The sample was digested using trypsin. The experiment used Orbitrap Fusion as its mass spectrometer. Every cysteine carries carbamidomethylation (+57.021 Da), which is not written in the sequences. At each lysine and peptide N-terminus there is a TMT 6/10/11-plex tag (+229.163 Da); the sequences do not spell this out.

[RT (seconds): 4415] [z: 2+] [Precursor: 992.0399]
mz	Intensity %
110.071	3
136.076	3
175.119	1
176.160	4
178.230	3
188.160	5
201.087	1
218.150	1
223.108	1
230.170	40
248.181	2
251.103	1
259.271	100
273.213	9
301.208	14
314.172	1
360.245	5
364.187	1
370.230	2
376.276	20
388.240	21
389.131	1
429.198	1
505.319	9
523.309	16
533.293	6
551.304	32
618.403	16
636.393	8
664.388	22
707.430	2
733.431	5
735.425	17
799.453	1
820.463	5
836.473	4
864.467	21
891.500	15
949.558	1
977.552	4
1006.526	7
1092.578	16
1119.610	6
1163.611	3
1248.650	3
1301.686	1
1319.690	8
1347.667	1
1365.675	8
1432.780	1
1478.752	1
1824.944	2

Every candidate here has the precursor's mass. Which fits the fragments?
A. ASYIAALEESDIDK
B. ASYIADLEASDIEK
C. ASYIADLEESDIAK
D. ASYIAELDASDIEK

Candidate D. Matched b and y ion counts: 9 for A, 18 for B, 11 for C and 22 for D.

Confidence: 0.99
Peak annotations:
intact tag 230.17
b3 551.30
b4 664.39
b2 388.24
b6 864.47
y1 376.28
b5 735.43
y3 618.40
a3 523.31
b8 1092.58
y6 891.50
b1 301.21
y2 505.32
a1 273.21
a4 636.39
b11 1365.68
y10 1319.69
y7 1006.53
y8 1119.61
b3-H2O 533.29
a2 360.25
y5 820.46
y4 733.43
b7 977.55
a6 836.47
y9 1248.65
immonium Y 136.08
b9 1163.61
a5 707.43
b2-H2O 370.23
y11 1432.78
internal IAE 314.17
internal AELD 429.20
internal DASD 389.13
b11-H2O 1347.67
b12 1478.75
y10-H2O 1301.69
internal SY 251.10
internal AE 201.09
internal SYI 364.19
a7 949.56
internal SY-CO 223.11